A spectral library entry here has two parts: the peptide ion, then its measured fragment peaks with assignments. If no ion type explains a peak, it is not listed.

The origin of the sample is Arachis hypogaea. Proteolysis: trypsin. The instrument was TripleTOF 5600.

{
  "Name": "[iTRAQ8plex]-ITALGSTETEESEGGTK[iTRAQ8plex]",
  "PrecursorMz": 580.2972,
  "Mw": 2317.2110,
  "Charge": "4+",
  "mz": [390.3065,418.2949,451.3134,501.3327,519.3444,552.3687,572.3685,590.3736,609.3851,648.4014,666.4041,703.4655,760.4802,777.4409,829.5076,882.4774,993.5161,1011.5287],
  "height": [166,833,999,512,491,250,160,688,257,213,456,152,251,142,127,159,100,151],
  "annotation": ["a1","b1","y1","b2-H2O","b2","y2","b3-H2O","b3","y3","y4-H2O","y4","b4","b5","y5-H2O","b6-H2O","y6","y7-H2O","y7"]
}
Match confidence: 0.99

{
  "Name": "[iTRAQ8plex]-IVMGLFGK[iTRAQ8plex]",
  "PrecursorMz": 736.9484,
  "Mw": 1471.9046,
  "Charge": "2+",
  "mz": [302.1539,390.3038,418.2935,451.3254,489.3623,508.3372,517.3585,620.4086,648.4009,655.4105,705.4262,768.4893,790.5078,818.5015,825.5093,956.5621,965.5767,1055.6057,1472.8994],
  "height": [34,158,999,98,50,223,367,43,122,104,217,44,25,155,203,116,73,319,951],
  "annotation": ["MGL internal","a1","b1","y1","a2","y2","b2","a3","b3","y3","b4","y4","a5","b5","y5","y6","b6","y7","parent"]
}
Match confidence: 0.99

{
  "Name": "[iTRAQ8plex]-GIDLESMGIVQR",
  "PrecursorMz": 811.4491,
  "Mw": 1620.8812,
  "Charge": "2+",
  "mz": [175.1193,286.1483,362.2317,385.2184,402.2473,447.3167,475.3203,562.3423,572.3527,590.3530,703.4009,790.4262,832.4554,919.4547,919.4904,1032.5212,1032.5601,1107.5781,1147.5857,1220.6484,1260.6858,1621.8906],
  "height": [36,17,49,15,16,17,29,15,15,38,19,60,17,16,18,31,57,31,32,21,25,999],
  "annotation": ["y1","y2-NH3","b1","y3-NH3","y3","a2","b2","a3","y5","b3","y6","y7","b5","y8","b6","b7-H2O","y9","b8","y10","b9","y11","parent"]
}
Match confidence: 0.99

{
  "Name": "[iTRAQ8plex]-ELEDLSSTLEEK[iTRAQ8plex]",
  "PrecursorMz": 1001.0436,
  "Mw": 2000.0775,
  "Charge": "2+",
  "mz": [305.2075,434.2473,451.3130,473.2181,547.3467,580.3711,676.3740,709.4105,773.3820,791.4022,904.4695,991.5023,992.5301,1010.5436,1097.6125,1179.5830,1292.6835,1325.6843],
  "height": [344,902,620,136,631,238,430,172,172,999,450,345,341,275,240,274,225,181],
  "annotation": ["intact tag","b1","y1","TLEE internal","b2","y2","b3","y3","b4-H2O","b4","b5","b6","parent-NH3^2","y6","y7","b8","b9","y9"]
}
Match confidence: 0.99

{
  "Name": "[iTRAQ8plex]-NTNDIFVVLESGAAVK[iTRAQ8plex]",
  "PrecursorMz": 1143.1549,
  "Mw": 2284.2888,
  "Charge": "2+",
  "mz": [419.2477,451.3139,550.3764,621.4158,634.3458,732.3597,749.3671,749.4763,834.4578,836.5070,862.4341,965.5322,981.5181,992.4851,1009.5355,1078.6279,1091.5482,1108.5752,1134.1576,1134.6453,1177.6934,1207.6595,1276.7675,1320.7213,1449.7816,2285.2703],
  "height": [73,95,33,40,17,18,97,42,13,25,65,15,20,13,73,57,12,53,27,41,25,115,26,15,38,999],
  "annotation": ["b1","y1","y2","y3","b3","b4-NH3","b4","y5","a5","y6","b5","y7","a6","b6-NH3","b6","y8","b7-NH3","b7","parent-H2O^2","parent-NH3^2","y9","b8","y10","b9","b10","parent"]
}
Match confidence: 0.99